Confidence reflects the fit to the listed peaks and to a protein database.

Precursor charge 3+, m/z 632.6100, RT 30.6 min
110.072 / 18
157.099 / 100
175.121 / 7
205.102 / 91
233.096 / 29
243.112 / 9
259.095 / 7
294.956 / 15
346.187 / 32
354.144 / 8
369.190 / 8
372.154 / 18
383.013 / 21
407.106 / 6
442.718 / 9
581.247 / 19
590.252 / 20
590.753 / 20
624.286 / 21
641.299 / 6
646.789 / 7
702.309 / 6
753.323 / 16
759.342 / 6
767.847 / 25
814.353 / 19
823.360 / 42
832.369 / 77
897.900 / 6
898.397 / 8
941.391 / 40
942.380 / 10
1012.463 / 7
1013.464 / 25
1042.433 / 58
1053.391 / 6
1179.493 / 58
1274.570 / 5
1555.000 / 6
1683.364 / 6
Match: TMENQIHTGMEYDNGR
Posterior probability: 99%
Modifications: none
Chemical formula: C76H118N24O29S2
Theoretical neutral mass: 1894.7938 Da
Error: +7.6 ppm
Explained intensity: 73%
Taxon: Homo sapiens
Order taken from the database: N4-Q5, Y12-D13, N14-G15
Interpreted peaks:
110.072 / 18 imm. H
157.099 / 100 unknown
175.121 / 7 y1
205.102 / 91 a2
233.096 / 29 b2
243.112 / 9 internal NQ
259.095 / 7 unknown
294.956 / 15 unknown
346.187 / 32 y3
354.144 / 8 internal ENQ-H2O
369.190 / 8 unknown
372.154 / 18 internal ENQ
383.013 / 21 unknown
407.106 / 6 unknown
442.718 / 9 unknown
581.247 / 19 y10-H2O++
590.252 / 20 y10++
590.753 / 20 y10++ iso1
624.286 / 21 y5
641.299 / 6 unknown
646.789 / 7 y11++
702.309 / 6 y12-NH3++
753.323 / 16 y6
759.342 / 6 y13-NH3++
767.847 / 25 y13++
814.353 / 19 unknown
823.360 / 42 y14-H2O++
832.369 / 77 y14++
897.900 / 6 y15++
898.397 / 8 y15++ iso1
941.391 / 40 y8
942.380 / 10 unknown
1012.463 / 7 b9
1013.464 / 25 unknown
1042.433 / 58 y9
1053.391 / 6 unknown
1179.493 / 58 y10
1274.570 / 5 y11-H2O
1555.000 / 6 unknown
1683.364 / 6 unknown

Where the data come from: The sample was taken from Homo sapiens. The experiment used HCD for fragmentation.